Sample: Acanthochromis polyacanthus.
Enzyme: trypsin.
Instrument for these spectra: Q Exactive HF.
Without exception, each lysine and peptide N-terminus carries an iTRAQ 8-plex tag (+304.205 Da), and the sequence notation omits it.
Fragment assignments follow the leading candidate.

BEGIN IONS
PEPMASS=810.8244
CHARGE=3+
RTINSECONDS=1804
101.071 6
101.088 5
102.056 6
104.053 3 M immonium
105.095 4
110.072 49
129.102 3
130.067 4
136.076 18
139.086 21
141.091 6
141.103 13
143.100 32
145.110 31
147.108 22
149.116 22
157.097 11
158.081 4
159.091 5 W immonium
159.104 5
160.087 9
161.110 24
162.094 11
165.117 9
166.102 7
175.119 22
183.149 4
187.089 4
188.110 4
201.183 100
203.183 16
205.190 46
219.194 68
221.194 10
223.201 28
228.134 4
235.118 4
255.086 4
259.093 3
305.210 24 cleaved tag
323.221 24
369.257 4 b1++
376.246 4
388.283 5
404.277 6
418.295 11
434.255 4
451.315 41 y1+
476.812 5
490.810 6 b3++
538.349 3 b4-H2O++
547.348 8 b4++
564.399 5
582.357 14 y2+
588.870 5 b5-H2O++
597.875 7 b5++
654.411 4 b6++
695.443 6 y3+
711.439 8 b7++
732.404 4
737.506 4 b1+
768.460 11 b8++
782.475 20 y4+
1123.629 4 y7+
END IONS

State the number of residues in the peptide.
It has 13 residues.

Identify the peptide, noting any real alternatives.
KGWLTINNISIMK (99%)

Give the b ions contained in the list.
b1, b3, b4, b5, b6, b7 and b8.

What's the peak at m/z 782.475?
Peak at m/z 782.475, assigned y4+: the last 4 residues (SIMK), charge 1+.

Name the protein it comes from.
Interferon-induced GTP-binding protein Mx (A0A3Q1GSW4), residues 520 to 532 (other genes whose proteins hold it: 2).